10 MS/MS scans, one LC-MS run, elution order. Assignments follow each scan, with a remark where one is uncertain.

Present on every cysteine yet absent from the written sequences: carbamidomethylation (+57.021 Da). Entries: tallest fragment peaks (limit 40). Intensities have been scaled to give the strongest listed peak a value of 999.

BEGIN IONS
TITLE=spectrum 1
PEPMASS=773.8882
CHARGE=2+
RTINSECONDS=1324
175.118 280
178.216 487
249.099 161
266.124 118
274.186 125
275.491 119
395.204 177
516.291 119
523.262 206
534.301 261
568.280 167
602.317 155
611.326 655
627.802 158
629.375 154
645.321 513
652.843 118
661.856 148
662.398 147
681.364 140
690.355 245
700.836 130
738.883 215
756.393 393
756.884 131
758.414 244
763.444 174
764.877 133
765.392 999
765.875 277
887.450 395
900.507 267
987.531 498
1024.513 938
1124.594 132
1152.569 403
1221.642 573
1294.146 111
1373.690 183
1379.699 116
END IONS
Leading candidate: KEHQHEEIQNVR (confident)
Formula: C64H103N23O22
Calculated monoisotopic mass: 1545.7648 Da
Mass error: -1.9 ppm
Matched intensity: 36%
Precursor neutral mass: 1545.762 Da
Assigned peaks: y1 (175.118), y2 (274.186), y4 (516.291), y5 (629.375), y6 (758.414), y7 (887.450), y8 (1024.513), y9 (1152.569), y10²⁺ (645.321), b3 (395.204), b4 (523.262), y9-NH3²⁺ (568.280), y11-H2O²⁺ (700.836), parent-H2O²⁺ (764.877)

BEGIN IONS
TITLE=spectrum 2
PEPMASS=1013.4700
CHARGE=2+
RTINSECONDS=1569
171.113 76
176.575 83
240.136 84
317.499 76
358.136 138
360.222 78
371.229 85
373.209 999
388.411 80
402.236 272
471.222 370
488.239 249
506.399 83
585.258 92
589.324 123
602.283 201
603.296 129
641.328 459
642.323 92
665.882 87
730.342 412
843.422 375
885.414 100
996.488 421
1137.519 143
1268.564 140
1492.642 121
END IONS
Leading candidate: KEIYSHMTCATDTQNVK (probable)
Formula: C84H136N24O30S2
Calculated monoisotopic mass: 2024.9296 Da
Mass error: -2.0 ppm
Matched intensity: 14%
Precursor neutral mass: 2024.925 Da
Assigned peaks: y3 (360.222), y5 (589.324), y10 (1137.519), y11 (1268.564), y13 (1492.642), b3 (371.229), b2-H2O (240.136)

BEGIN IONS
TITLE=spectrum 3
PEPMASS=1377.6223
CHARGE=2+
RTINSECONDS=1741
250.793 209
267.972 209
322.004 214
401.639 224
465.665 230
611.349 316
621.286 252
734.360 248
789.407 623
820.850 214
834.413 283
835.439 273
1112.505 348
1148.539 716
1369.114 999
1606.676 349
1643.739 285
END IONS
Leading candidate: IGNNGQIHYDHQNDGASQALASCQR (possible)
Precursor neutral mass: 2753.230 Da
Assigned peaks: y5 (621.286), y6 (734.360), y11 (1148.539), b8 (834.413), b10 (1112.505), b14 (1606.676), parent-NH3²⁺ (1369.114)

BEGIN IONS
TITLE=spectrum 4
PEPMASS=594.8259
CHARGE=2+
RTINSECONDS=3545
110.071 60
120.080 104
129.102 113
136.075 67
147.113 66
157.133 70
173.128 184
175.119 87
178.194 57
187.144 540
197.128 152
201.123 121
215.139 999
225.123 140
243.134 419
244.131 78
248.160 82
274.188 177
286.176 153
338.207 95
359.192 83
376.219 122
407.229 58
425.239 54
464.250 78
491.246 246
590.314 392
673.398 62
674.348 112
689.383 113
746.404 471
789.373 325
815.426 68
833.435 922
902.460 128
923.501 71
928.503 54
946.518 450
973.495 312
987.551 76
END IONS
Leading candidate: ELLSGVVDQTK (confident)
Formula: C51H89N13O19
Calculated monoisotopic mass: 1187.6398 Da
Mass error: -2.1 ppm
Matched intensity: 66%
Precursor neutral mass: 1187.637 Da
Assigned peaks: y1 (147.113), y2 (248.160), y3 (376.219), y4 (491.246), y5 (590.314), y6 (689.383), y7 (746.404), y8 (833.435), y9 (946.518), b2 (243.134), y1-H2O (129.102), y3-NH3 (359.192), y8-H2O (815.426), y9-H2O (928.503), b2-H2O (225.123), b3-H2O (338.207), b4-H2O (425.239), a2 (215.139), LS-CO internal (173.128), LS internal (201.123), SGV internal (244.131)

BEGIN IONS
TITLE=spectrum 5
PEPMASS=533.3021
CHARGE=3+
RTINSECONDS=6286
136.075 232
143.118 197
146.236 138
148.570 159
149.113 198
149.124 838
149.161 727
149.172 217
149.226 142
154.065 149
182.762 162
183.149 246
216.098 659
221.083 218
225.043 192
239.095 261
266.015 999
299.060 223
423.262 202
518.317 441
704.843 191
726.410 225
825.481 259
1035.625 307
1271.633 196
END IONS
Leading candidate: TNISFPLVTVHLEK (probable)
Formula: C74H120N18O21
Calculated monoisotopic mass: 1596.8875 Da
Mass error: -1.9 ppm
Matched intensity: 24%
Precursor neutral mass: 1596.884 Da
Assigned peaks: y6 (726.410), y7 (825.481), y9 (1035.625), y9²⁺ (518.317), b2 (216.098)

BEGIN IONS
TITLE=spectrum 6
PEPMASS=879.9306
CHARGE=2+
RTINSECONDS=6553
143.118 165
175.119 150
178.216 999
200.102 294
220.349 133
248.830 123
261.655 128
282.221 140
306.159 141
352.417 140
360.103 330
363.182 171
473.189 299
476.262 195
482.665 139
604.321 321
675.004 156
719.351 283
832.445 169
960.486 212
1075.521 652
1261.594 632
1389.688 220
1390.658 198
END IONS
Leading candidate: GLAQQWDQLDQLGMR (confident)
Formula: C75H119N23O24S
Calculated monoisotopic mass: 1757.8519 Da
Mass error: -3.0 ppm
Matched intensity: 53%
Precursor neutral mass: 1757.847 Da
Assigned peaks: y1 (175.119), y2 (306.159), y3 (363.182), y4 (476.262), y5 (604.321), y6 (719.351), y7 (832.445), y8 (960.486), y9 (1075.521), y10 (1261.594), a2 (143.118), AQ internal (200.102)

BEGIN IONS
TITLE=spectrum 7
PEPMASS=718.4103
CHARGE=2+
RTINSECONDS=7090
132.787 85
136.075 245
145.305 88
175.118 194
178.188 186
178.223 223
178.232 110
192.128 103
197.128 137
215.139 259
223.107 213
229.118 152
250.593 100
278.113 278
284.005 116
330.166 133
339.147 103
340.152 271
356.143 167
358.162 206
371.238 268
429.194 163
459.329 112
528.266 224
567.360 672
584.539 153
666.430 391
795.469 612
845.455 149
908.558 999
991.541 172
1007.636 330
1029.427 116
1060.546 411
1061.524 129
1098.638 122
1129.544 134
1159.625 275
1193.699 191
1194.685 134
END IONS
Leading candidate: ELDAVLEVPVPVR (confident)
Formula: C65H110N16O20
Calculated monoisotopic mass: 1434.8082 Da
Mass error: -1.5 ppm
Matched intensity: 57%
Precursor neutral mass: 1434.806 Da
Assigned peaks: y1 (175.118), y3 (371.238), y5 (567.360), y6 (666.430), y7 (795.469), y8 (908.558), y9 (1007.636), y11 (1193.699), b3 (358.162), b4 (429.194), b5 (528.266), b3-H2O (340.152), a2 (215.139), a3 (330.166), VP internal (197.128), LD internal (229.118)

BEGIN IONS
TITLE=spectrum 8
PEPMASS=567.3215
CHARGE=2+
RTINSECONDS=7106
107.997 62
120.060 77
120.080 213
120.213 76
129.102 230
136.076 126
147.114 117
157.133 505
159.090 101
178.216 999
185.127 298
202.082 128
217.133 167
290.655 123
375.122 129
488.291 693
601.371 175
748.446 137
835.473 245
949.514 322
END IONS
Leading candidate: ALNSFLPMLK (confident)
Formula: C53H88N12O13S
Calculated monoisotopic mass: 1132.6315 Da
Mass error: -2.6 ppm
Matched intensity: 62%
Precursor neutral mass: 1132.628 Da
Assigned peaks: y1 (147.114), y4 (488.291), y5 (601.371), y6 (748.446), y7 (835.473), y8 (949.514), b2 (185.127), y1-H2O (129.102), a2 (157.133), NS internal (202.082), imm F (120.080)

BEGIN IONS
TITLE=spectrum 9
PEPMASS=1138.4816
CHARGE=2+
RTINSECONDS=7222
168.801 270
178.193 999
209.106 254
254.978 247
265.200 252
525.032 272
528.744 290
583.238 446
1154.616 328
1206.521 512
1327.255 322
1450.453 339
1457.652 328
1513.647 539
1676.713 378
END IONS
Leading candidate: QVENEYGSYFACDFDYLR (possible)
Precursor neutral mass: 2274.949 Da
Assigned peaks: y9 (1206.521), y12 (1513.647), y13 (1676.713), b5-NH3 (583.238)

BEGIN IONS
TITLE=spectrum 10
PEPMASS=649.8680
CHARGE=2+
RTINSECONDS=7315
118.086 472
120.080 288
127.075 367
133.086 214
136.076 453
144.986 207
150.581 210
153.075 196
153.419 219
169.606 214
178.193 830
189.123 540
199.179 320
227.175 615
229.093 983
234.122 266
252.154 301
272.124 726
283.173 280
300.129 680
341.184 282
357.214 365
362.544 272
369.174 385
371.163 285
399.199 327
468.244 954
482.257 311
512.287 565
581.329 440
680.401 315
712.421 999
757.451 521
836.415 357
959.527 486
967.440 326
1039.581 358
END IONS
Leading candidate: VGDITILVNNAAV (probable)
Formula: C57H99N15O19
Calculated monoisotopic mass: 1297.7242 Da
Mass error: -2.1 ppm
Matched intensity: 34%
Precursor neutral mass: 1297.721 Da
Assigned peaks: y1 (118.086), y2 (189.123), b3 (272.124), b7 (712.421), b10 (1039.581), b5-H2O (468.244), b6-H2O (581.329), NNA internal (300.129), VNNA internal (399.199)

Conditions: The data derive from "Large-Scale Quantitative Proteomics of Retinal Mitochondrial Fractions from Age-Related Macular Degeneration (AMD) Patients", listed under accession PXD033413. The sample analysed here came from Homo sapiens. Label-free quantitative proteomics of organelle (mitochondria)-enriched fractions of retinal pigment epithelium from human donor eyes, comparing donors without AMD (Minnesota Grading System stage 1) with donors with early AMD (stage 2). The aim is to find dysregulation of the RPE mitochondrial proteome during the transition from healthy aging to early AMD. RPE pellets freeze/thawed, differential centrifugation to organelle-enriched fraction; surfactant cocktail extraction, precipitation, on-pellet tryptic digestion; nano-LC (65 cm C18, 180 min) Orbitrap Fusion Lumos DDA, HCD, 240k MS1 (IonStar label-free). Conditions of this sample: material: retinal pigment epithelium, organelle-enriched fraction; clinical group: early AMD (Minnesota Grading System stage 2). Digestion: trypsin. Acquisition instrument: Orbitrap Fusion Lumos.